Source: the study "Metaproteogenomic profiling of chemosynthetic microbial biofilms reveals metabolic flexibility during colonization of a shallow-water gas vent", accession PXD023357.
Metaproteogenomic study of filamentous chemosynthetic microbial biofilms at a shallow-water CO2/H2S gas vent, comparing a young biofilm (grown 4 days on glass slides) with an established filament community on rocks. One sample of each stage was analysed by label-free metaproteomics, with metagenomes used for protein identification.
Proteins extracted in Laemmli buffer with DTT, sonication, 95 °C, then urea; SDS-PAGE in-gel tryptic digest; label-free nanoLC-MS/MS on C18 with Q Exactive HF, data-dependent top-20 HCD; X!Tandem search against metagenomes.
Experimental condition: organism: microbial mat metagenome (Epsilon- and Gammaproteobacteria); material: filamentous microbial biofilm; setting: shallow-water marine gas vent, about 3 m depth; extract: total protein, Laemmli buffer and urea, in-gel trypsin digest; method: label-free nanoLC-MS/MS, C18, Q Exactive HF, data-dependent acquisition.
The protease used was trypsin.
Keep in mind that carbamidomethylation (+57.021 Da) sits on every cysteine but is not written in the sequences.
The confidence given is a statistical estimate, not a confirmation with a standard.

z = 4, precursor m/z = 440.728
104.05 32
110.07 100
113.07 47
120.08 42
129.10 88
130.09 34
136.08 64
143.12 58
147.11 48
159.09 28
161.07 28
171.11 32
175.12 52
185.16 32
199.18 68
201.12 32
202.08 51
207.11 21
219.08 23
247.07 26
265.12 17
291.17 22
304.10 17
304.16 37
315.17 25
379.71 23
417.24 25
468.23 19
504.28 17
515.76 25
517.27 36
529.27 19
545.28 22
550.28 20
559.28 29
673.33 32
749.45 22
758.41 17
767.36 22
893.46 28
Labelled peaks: 147.11 = y1 | 291.17 = y3 | 529.27 = y5 | 893.46 = y9 | 515.76 = y10^2+ | 559.28 = y11^2+ | 673.33 = y13^2+ | 767.36 = y15^2+ | 129.10 = y1-18 | 130.09 = y1-17 | 199.18 = a2 | 304.10 = int(GMD) | 104.05 = immonium M | 110.07 = immonium H
Best hit: ILGMDLSHGGHLTHGSK
Reliability: moderate, 65%
Alternatives: LLGMDLSHGGHLTHGSK [very low, 30%]
The I/L forms fit the peaks equally well.